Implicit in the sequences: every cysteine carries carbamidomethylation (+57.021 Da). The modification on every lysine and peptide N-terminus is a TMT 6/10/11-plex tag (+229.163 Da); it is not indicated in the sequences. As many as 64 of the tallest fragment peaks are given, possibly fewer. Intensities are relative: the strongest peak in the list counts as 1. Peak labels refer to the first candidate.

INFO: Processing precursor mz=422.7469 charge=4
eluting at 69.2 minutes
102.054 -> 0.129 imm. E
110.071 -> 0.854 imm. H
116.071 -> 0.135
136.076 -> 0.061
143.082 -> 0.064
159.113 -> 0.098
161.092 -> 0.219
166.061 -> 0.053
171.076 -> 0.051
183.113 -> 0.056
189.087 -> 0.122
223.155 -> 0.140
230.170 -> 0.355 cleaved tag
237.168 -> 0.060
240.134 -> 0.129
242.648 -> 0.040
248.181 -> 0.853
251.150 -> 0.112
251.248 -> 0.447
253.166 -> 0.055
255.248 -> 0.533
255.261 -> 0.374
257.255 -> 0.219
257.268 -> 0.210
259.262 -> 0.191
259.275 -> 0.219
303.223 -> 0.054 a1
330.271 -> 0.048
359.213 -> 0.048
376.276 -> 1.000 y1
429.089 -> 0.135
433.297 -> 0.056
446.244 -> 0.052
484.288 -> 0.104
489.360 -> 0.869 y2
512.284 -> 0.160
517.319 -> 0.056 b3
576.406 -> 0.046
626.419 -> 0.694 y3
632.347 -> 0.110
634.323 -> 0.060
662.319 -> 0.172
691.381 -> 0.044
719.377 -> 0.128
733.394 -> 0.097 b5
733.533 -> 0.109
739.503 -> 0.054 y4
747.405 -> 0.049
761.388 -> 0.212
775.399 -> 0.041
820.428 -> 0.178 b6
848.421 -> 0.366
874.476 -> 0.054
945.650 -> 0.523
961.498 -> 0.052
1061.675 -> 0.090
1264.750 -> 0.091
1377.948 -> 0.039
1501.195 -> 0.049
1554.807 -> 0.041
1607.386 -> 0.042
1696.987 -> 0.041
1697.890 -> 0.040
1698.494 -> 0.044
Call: TSVTDSEIHIK
Probability: 99%
Mods: only the fixed ones
Calculated monoisotopic mass: 1686.9558 Da
Mass error: +1.6 ppm
Share of listed intensity explained: 37%
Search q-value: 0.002
Protein match: Retinol dehydrogenase 7-like (A0A3Q2CP54)
Organism: Cyprinodon variegatus
Order not fixed by the main ion series: T1-V3, T4-D5

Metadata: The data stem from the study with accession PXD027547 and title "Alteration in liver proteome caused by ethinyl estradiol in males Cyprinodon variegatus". Organism: Cyprinodon variegatus. Sample conditions: run type: fraction series; material: liver; sex: male; TMT mix: 5 ethinyl estradiol 100 ng/L pools and 5 solvent control (DMSO) pools; time: 7 days exposure. The digest was prepared with trypsin. These spectra were measured on LTQ Orbitrap Elite.